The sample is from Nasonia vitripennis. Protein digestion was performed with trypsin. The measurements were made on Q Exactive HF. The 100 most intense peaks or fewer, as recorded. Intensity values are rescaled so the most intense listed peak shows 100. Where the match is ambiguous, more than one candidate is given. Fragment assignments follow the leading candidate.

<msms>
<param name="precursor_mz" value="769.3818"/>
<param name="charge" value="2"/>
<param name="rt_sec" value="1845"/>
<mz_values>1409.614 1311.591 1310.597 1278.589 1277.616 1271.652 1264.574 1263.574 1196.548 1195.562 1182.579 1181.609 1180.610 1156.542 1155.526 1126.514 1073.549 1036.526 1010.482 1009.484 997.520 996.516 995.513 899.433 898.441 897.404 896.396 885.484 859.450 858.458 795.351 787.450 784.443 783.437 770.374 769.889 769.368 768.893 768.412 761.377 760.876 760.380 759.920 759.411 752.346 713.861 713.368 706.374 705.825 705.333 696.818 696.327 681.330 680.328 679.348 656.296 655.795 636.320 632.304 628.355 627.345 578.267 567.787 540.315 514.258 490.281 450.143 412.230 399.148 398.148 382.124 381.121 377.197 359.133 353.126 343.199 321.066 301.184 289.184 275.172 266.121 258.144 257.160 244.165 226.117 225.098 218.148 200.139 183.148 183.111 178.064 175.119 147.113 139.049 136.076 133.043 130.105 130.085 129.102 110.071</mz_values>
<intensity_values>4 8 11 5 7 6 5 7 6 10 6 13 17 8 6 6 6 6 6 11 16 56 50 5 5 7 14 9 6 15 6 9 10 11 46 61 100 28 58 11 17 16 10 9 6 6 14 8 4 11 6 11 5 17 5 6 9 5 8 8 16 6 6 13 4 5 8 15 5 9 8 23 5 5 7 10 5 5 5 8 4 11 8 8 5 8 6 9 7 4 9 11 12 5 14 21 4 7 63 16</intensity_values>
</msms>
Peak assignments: y1 +K = 147.113, y2 +Q = 275.172, y3 +H = 412.230, y5 +HM = 680.328, y6 +D = 795.351, y7 +T = 896.396, y8 +L = 1009.484, y9 +W = 1195.562, y10 +D = 1310.597, y10^2 = 655.795, y11^2 +V = 705.333, b3 +KVD = 343.199, b8 = 995.513, b9 +M = 1126.514, b10 +H = 1263.574, b10^2 = 632.304, b11^2 +Q = 696.327, y1-18 = 129.102, y1-17 = 130.085, y2-18 = 257.160, y2-17 = 258.144, y11-17^2 = 696.818, parent-18^2 = 760.380, parent-17^2 = 760.876, imm H = 110.071, y1-18 iso1 = 130.105, y10^2 iso1 = 656.296, y5 iso1 = 681.330, parent-17^2 iso1 = 761.377, y7 iso1 = 897.404, b8 iso1 = 996.516, b8 iso2 = 997.520, y8 iso1 = 1010.482, b10 iso1 = 1264.574, y10 iso1 = 1311.591
Candidate sequences: {"KVDWLTDHMHQK": "almost certain"}
Modifications: none
Elemental formula: C68H104N20O19S
Monoisotopic mass: 1536.7507 Da
Matched intensity: 38%
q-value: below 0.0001
Precursor neutral mass: 1536.749 Da
Order taken from the database: none
Probable co-eluting peptide: YGC[+57.0215]C[+57.0215]PDGVSPAAGPK (2+, m/z 768.33): y2 = 244.165, y3 = 301.184, b3 = 381.121, y6 = 540.315, y7 = 627.345, y9 = 783.437